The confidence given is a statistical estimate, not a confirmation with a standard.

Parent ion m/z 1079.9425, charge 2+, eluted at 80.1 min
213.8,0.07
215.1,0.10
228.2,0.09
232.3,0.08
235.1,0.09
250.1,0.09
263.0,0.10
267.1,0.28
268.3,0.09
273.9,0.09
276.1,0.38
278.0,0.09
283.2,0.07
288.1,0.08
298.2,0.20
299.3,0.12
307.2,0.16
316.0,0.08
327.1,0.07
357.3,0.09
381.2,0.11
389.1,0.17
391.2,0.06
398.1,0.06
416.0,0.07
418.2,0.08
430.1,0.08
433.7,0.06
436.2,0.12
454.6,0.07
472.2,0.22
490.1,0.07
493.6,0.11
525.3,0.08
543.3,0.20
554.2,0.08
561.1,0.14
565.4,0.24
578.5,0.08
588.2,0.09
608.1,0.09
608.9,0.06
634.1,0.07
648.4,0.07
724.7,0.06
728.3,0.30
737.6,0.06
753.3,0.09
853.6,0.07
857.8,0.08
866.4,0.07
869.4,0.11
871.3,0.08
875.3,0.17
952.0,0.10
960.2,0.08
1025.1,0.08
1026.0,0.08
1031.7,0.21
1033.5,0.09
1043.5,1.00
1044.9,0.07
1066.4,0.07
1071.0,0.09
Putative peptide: DC(+57.02)LTAYYNDPAFYEEC(+57.02)K
Reliability: 0.99
Mods: carbamidomethylation on C2 and carbamidomethylation on C16 | Chemical formula: C95H131N21O33S2 | Intensity explained: 44% | Bond coverage: 10 of 16 | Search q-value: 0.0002 | Precursor neutral mass: 2157.870 Da | Residues whose order the peaks leave open: D1-C2, Y6-D9, P10-A11, C16-K17
Peak labels: 276.1: b2, 307.2: y2, 389.1: b3, 418.2: y3-H2O, 436.2: y3, 472.2: b4-H2O, 490.1: b4, 543.3: b5-H2O, 561.1: b5, 565.4: y4, 728.3: y5, 869.4: b7-H2O, 875.3: y6, 1043.5: y8, 1071.0: precursor-H2O²⁺

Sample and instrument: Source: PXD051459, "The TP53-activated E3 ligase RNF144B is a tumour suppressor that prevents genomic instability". The sample derives from Mus musculus. Sample conditions: material: oncogene-expressing (E1A, HRas G12V) mouse embryonic fibroblasts; genotype: Rnf144b knockdown (shRNA); medium: DMEM with 10% FBS. Cleaved with trypsin. For these measurements the instrument was Orbitrap Eclipse and fragmentation was done by HCD. MS2 resolution: low (0.5 m/z tolerance).